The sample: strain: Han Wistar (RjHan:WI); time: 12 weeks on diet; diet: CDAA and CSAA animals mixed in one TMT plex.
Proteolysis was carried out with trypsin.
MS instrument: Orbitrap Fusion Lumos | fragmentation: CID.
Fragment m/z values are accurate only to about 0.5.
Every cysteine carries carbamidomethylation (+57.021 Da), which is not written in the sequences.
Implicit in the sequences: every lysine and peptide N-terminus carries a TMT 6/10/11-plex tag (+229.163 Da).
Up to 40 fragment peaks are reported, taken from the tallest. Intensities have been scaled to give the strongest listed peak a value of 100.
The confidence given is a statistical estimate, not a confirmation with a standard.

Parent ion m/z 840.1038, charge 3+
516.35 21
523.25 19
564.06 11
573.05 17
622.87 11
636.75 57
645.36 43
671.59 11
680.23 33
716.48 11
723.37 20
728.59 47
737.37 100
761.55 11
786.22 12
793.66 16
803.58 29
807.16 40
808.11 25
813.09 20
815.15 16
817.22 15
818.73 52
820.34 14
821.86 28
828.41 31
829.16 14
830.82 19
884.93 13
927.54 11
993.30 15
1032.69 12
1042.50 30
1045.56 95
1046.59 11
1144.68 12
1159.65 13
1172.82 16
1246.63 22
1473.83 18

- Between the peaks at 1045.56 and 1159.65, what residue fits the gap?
  The gap comes to 114.09. The residue that fits is asparagine (N), residue mass 114.04.

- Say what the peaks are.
  737.37 [b_11++] | 1045.56 [y_8] | 636.75 [b_9++] | 728.59 [b_11-H2O++] | 680.23 [b_10++] | 1042.50 [b_16++] | 1246.63 [y_10] | 516.35 [b_7++] | 523.25 [y_8++] | 1473.83 [b_11] | 573.05 [b_8++] | 1172.82 [b_18++] | 820.34 [y_6] | 1159.65 [y_9] | 786.22 [b_12++] | 1144.68 [b_8] | 927.54 [b_6-NH3] | 1046.59 [y_8 iso1] | 671.59 [b_10-H2O++]

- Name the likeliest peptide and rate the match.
  #1 IRENMASLQSNPQQQELFR [confident]

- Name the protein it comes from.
  Very long-chain specific acyl-CoA dehydrogenase, mitochondrial (Acadvl, P45953), residues 614 to 632.

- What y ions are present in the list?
  y6, y8, y9 and y10.

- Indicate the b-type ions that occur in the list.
  b7, b8, b9, b10, b11, b12, b16 and b18.

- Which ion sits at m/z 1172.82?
  The identity of the m/z 1172.82 peak is b_18++: the first 18 residues (IRENMASLQSNPQQQELF), charge 2+.